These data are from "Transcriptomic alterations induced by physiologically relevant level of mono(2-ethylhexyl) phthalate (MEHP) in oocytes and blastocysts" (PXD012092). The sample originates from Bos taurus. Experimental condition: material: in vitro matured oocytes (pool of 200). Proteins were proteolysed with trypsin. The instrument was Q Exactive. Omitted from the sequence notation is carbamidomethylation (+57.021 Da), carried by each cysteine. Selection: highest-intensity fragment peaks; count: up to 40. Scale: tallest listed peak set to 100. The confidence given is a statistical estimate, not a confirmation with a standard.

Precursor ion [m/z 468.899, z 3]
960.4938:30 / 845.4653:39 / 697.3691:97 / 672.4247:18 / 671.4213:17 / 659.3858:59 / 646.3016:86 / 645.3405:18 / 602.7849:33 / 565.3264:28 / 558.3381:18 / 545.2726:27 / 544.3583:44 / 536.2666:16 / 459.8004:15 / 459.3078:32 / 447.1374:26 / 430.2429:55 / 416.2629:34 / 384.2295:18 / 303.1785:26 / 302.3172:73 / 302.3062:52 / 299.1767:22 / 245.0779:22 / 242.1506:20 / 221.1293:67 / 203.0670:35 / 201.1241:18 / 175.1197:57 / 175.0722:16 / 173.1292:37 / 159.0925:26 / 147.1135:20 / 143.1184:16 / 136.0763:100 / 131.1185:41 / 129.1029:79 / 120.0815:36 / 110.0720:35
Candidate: ISDEDWDKIQR (confidence 0.99)
Calculated mass: 1403.6681 Da | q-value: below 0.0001 | Observed mass: 1403.675 Da | Order not shown by the fragments: none
Peak labels: y1 (175.1197), y2 (303.1785), y3 (416.2629), y4 (544.3583), y5 (659.3858), y6 (845.4653), y7 (960.4938), y8^2 (545.2726), y9^2 (602.7849), y10^2 (646.3016), b2 (201.1241), y8-18^2 (536.2666), a2 (173.1292), SDED internal (447.1374), imm(W) (159.0925)